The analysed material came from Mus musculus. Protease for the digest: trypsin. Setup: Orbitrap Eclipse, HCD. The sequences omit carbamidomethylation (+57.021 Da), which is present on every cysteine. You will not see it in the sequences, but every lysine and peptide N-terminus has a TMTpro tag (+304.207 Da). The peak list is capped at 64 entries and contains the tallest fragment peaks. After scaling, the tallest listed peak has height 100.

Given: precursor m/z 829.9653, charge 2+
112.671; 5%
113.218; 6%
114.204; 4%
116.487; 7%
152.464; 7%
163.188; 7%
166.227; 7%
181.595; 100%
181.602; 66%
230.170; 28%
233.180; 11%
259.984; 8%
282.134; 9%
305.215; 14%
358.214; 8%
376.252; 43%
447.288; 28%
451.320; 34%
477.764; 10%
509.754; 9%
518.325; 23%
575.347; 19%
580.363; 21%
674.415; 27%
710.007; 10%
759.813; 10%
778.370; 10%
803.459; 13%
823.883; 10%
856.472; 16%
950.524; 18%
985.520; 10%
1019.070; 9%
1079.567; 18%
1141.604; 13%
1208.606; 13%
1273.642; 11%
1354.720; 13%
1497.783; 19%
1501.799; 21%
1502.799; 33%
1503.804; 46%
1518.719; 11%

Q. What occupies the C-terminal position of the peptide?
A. Residue: lysine (K).

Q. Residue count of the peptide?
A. Residue count: 10.

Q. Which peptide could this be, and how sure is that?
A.
#1 AAAGVEFEEK (prob. 99%)

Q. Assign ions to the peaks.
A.
376.25: b1
451.32: y1
447.29: b2
674.42: b5
518.33: b3
580.36: y2
575.35: b4
1079.57: b8
950.52: b7
856.47: y4
305.22: cleaved tag
1141.60: y7
1208.61: b9
803.46: b6
985.52: y5

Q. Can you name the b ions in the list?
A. b1, b2, b3, b4, b5, b6, b7, b8 and b9.

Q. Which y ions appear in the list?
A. y1, y2, y4, y5 and y7.

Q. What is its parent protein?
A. Glutathione S-transferase A1 (Gsta1, P13745), residues 24 to 33 (not unique: other genes encoding it, 5).